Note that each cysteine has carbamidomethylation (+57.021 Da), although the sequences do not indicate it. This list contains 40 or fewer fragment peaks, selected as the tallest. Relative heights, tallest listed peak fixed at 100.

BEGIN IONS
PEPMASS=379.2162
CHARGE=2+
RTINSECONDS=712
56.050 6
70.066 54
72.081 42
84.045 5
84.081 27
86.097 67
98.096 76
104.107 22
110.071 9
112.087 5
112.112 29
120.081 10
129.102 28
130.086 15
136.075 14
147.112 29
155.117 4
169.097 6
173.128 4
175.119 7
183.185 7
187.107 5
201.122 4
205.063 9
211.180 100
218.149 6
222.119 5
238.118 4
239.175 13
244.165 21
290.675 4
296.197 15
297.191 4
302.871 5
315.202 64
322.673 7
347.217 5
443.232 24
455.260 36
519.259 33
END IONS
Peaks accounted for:
- a(2), 211.180
- imm(L/I), 86.097
- y(3), 315.202
- imm(P), 70.066
- imm(V), 72.081
- y(5)-CH4SO, 455.260
- y(5), 519.259
- y(1), 147.112
- a(1), 112.112
- y(1)-H2O, 129.102
- imm(K-NH3), 84.081
- b(4), 443.232
- y(1)-NH3, 130.086
- b(3), 296.197
- b(2), 239.175
- int GM(+15.99), 205.063
- int PA, 169.097
- y(2), 218.149
- prec-CH4SO²⁺, 347.217
- y(3)-H2O, 297.191
- y(2)-NH3, 201.122
ID: (+26.02)-LVGM(+15.99)PAK (90%)
Modified residues: an acetaldehyde adduct on the N-terminus and oxidation on M4; Calculated monoisotopic mass: 756.4204 Da; Cleavages seen: 5 of 6; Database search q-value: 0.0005; From protein: Stress-70 protein, mitochondrial (Hspa9, P38647); Species: Mus musculus; Measured neutral mass: 756.418 Da

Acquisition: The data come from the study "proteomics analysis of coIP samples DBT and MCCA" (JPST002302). The sample was sourced from Mus musculus. Sample details: treatment: anti-MCCA antibody pull-down. Protease for the digest: trypsin. MS/MS on Q Exactive, fragmentation by HCD.